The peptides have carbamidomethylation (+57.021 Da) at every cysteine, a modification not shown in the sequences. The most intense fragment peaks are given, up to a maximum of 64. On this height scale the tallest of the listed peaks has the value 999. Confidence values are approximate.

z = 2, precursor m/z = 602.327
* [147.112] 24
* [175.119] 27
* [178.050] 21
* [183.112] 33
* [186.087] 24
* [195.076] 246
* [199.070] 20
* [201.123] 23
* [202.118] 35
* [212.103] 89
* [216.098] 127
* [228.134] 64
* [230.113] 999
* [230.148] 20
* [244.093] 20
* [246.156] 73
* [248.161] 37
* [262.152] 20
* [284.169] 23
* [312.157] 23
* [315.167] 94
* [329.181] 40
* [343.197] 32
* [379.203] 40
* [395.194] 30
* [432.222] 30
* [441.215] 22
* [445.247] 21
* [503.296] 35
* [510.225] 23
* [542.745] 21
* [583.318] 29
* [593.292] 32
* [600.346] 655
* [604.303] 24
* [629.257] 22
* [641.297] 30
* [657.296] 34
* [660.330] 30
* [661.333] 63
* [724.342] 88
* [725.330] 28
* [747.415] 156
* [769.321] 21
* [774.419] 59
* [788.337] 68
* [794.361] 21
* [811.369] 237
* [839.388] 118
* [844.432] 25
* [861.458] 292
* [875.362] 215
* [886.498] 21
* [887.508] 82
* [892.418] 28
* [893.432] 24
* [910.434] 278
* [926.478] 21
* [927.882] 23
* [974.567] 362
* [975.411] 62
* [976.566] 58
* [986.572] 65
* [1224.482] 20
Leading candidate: TQLNFPGAISR
P(correct): 0.99
Theoretical neutral mass: 1202.6408 Da
Backbone bonds with an ion: 7 of 10
Source protein: Uncharacterized protein (Bd2212, Q6ML11)
Protein positions: 737-747
Ion assignments: b2 (230.11) | y6 (600.35) | y8 (861.46) | y7 (747.42) | b2-H2O (212.10) | int. LN (228.13) | y5 (503.30) | a2 (202.12) | int. IS-H2O (183.11) | b3 (343.20) | y6-NH3 (583.32) | y1 (175.12) | y8-NH3 (844.43) | b5 (604.30) | int. IS (201.12) | y2 (262.15)
Likely interfering peptide: TQVSMFDM[Oxidation]TK (2+), giving y1 (147.11) | y2 (248.16) | b3 (329.18) | y3 (395.19) | y4 (510.23) | y5 (657.30) | y6 (788.34) | y7 (875.36)

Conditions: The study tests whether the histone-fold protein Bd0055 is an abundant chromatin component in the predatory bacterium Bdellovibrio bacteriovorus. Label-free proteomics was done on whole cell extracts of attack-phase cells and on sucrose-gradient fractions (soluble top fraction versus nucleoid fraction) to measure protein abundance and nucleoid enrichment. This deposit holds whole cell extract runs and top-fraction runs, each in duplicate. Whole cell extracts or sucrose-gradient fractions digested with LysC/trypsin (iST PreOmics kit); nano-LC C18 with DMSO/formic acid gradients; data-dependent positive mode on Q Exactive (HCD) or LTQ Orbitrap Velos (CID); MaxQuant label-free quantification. The sample: organism: Bdellovibrio bacteriovorus; material: cells; extract: whole cell extract; method: Q Exactive, HCD, 120 min gradient. Cleavage enzyme: trypsin. The spectra were recorded with HCD fragmentation.